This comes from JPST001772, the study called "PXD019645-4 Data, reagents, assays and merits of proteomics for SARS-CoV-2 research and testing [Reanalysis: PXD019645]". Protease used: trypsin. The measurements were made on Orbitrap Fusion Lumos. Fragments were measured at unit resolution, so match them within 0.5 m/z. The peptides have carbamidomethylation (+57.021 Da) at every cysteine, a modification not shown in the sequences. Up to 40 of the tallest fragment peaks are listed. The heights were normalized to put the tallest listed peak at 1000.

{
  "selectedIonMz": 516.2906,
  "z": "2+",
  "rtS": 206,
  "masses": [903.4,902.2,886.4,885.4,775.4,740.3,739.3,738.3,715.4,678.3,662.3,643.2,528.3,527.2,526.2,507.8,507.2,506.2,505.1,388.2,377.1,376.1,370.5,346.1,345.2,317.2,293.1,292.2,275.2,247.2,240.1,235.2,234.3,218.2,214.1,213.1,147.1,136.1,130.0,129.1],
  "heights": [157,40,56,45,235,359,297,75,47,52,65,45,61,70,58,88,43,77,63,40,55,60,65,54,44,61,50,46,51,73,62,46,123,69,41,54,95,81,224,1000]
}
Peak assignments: y1-H2O = 129.1 | y1 = 147.1 | y2 = 218.2 | b2-NH3 = 240.1 | y3 = 317.2 | y7^2 = 388.2 | y6 = 662.3 | b6 = 715.4 | y7 = 775.4 | y8-NH3 = 886.4 | y8 = 903.4
Sequence: KQLTEDVAK (likely); else KQLEEEKK (unlikely)
Measured neutral mass: 1030.567 Da